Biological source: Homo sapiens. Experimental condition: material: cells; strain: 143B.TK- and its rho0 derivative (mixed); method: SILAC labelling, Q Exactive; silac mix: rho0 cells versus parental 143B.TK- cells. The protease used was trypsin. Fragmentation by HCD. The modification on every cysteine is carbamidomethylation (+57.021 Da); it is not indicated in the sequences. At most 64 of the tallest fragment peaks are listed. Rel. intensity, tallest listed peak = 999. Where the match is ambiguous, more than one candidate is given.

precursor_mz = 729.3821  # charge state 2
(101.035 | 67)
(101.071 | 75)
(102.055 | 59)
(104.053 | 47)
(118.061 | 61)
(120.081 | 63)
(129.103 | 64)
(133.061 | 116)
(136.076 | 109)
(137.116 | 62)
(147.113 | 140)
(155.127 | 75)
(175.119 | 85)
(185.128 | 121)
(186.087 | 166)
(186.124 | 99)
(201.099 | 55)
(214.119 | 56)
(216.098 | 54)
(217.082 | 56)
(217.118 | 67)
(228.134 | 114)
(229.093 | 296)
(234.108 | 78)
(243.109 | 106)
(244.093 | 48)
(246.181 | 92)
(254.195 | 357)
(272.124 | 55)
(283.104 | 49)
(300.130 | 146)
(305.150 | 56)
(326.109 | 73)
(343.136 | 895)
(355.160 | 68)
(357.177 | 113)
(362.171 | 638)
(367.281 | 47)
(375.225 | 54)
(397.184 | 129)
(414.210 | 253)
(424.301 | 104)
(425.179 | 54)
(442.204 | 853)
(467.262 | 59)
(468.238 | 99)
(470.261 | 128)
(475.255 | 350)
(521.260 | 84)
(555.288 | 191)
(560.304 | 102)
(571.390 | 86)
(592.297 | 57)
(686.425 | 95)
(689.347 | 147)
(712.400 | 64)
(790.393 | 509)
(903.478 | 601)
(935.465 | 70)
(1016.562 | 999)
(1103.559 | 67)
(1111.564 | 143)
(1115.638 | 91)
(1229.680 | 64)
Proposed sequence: [+43.0058]-GQNVLLTENAEVK
Confidence: 0.99
Runners-up: n/a
Mods: carbamylation on the N-terminus; Chemical formula: C61H104N18O23; Share of listed intensity explained: 60%; Bond coverage: 11 of 12; Neutral mass: 1456.750 Da; Residues the ladder does not order: N9-A10
Peak annotations: y1 (147.113), y2 (246.181), y3 (375.225), y5 (560.304), y6 (689.347), y7 (790.393), y8 (903.478), y9 (1016.562), y10 (1115.638), y11 (1229.680), b1 (101.035), b2 (229.093), b3 (343.136), b4 (442.204), b5 (555.288), y1-18 (129.103), b3-17 (326.109), b4-17 (425.179), a2 (201.099), a4 (414.210), internal NA (186.087), internal NV-28 (186.124), internal NV (214.119), internal EN-28 (216.098), internal QN (243.109), internal EN (244.093), Imm-Q (101.071), Imm-E (102.055)